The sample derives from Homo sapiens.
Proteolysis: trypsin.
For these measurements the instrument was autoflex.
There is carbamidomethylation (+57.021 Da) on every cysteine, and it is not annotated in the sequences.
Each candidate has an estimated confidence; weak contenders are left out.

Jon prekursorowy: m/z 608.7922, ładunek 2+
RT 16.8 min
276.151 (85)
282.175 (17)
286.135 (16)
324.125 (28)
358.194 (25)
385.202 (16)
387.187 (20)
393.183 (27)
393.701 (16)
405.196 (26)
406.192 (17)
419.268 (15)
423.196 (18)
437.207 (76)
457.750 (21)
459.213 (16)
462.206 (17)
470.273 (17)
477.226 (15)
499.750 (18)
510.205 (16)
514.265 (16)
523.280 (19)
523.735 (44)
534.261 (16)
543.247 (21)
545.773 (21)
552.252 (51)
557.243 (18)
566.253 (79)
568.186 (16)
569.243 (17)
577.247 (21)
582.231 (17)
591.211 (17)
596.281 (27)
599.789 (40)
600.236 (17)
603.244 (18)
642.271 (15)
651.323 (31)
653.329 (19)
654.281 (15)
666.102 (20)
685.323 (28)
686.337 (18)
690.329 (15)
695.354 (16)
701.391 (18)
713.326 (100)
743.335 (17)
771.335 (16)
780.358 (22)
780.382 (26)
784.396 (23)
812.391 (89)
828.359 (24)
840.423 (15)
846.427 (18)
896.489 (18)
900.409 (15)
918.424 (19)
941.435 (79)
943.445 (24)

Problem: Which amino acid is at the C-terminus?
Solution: Residue: lysine (K).

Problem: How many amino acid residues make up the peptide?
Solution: Its length is 10 residues.

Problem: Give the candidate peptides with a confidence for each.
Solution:
1) LGEHEFVEEK: 99%

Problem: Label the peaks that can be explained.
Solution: 276.15 y2, 387.19 y3-18, 405.20 y3, 437.21 b4, 459.21 y7(2+), 462.21 b8-18(2+), 523.74 y8(2+), 543.25 y9-18(2+), 552.25 y9(2+), 566.25 b5, 599.79 precursor-18(2+), 651.32 y5, 685.32 a6, 713.33 b6, 780.38 y6, 784.40 a7, 812.39 b7, 900.41 y7-17, 941.44 b8

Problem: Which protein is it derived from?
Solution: SUMO-activating enzyme subunit 1 (SAE1, Q9UBE0), residues 169 to 178.